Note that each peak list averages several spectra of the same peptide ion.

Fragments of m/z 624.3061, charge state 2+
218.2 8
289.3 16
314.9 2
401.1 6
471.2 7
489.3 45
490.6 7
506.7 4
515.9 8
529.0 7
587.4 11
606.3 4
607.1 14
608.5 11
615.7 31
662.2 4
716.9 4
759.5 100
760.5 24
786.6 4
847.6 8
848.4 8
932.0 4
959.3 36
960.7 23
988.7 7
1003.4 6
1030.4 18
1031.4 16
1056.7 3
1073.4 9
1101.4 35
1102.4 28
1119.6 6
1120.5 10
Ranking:
#1 IMRGEGDAEAAK, almost certain, 99%
Mods: none
Calculated monoisotopic mass: 1246.5976 Da
Matched intensity: 70%
Bond coverage: 7 of 11
Residues the ladder does not order: I1-M2, G4-E5, G6-D7, A8-E9
Peak annotations:
218.2 → y(2)+ +AK
289.3 → y(3)+ +A
489.3 → y(5)+ +AE
847.6 → y(9)+
1003.4 → y(10)+ +R
587.4 → b(5)+
759.5 → b(7)+ +GD
959.3 → b(9)+ +AE
1030.4 → b(10)+ +A
515.9 → b(10)++
1101.4 → b(11)+ +A
615.7 → p-H2O++
760.5 → b(7)+ M+1
1102.4 → b(11)+ M+1

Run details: The sample under study is from Escherichia coli. The fragmentation method was CID. Fragment m/z values are accurate only to about 0.5.